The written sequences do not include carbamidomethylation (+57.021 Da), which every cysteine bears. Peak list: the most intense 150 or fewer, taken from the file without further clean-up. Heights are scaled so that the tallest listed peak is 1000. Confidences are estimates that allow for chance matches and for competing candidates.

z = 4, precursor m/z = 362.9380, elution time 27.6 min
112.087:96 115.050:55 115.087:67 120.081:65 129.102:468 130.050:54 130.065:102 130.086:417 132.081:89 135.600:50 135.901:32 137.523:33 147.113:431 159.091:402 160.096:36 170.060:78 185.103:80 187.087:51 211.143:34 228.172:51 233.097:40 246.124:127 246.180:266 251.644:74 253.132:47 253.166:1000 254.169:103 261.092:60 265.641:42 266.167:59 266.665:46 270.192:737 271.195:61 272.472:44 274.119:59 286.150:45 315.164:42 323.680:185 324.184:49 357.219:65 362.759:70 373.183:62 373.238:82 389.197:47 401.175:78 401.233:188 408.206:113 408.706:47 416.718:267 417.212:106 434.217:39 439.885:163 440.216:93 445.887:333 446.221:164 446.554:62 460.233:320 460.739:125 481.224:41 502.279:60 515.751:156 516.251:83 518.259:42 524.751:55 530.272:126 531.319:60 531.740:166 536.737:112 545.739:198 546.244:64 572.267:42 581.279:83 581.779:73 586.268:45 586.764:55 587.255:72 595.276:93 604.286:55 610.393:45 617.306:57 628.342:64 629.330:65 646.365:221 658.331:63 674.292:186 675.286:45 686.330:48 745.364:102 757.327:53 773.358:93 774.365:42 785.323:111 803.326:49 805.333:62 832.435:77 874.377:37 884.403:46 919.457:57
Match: LRMESWDREVK - secure
Explained intensity: 67%; From protein: NADH dehydrogenase [ubiquinone] 1 beta subcomplex subunit 9 (Ndufb9, Q9CQJ8); Location: 128-138; Residues the ladder does not order: R8-E9
Fragment annotation: b2-NH3+ at 253.166 | b2+ at 270.192 | y1-H2O+ at 129.102 | y1+ at 147.113 | y1-NH3+ at 130.086 | Imm-W at 159.091 | y10+++ at 445.887 | y7++ at 460.233 | y6++ at 416.718 | y2+ at 246.180 | b3+ at 401.233 | y5++ at 323.680 | y10+++ iso1 at 446.221 | y8-H2O++ at 515.751 | int SW-CO at 246.124 | b4+ at 530.272 | y7++ iso1 at 460.739 | y6-NH3++ at 408.206 | b2-NH3+ iso1 at 254.169 | Imm-R-NH3 at 112.087 | y9-H2O++ at 581.279 | y8-H2O++ iso1 at 516.251 | a3+ at 373.238 | int DRE at 401.175 | y6+ at 832.435 | y9-H2O++ iso1 at 581.779 | int WDRE at 587.255 | y5-NH3+ at 629.330 | y5-H2O+ at 628.342 | y10+++ iso2 at 446.554 | b2+ iso1 at 271.195 | a4+ at 502.279 | y4+ at 531.319 | int ME at 261.092 | y4++ at 266.167 | int SW at 274.119 | y7+ at 919.457 | b5+ at 617.306 | y8++ at 524.751 | y2-H2O+ at 228.172 | b2++ at 135.600 | y5++ iso1 at 324.184 | y6-NH3++ iso1 at 408.706 | int RE at 286.150 | b4++ at 265.641 | y5-NH3++ at 315.164 | int ME-CO at 233.097 | Imm-W iso1 at 160.096

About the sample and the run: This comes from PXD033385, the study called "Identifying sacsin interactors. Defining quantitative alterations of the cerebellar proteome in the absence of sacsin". Species listed for the study: Homo sapiens and Mus musculus. Sample details: strain: C57BL/6; material: cerebellum; genotype: wild type; extract: whole tissue lysate (8 M urea); method: Orbitrap Exploris 480. Protease for the digest: trypsin. Which fragmentation method? HCD.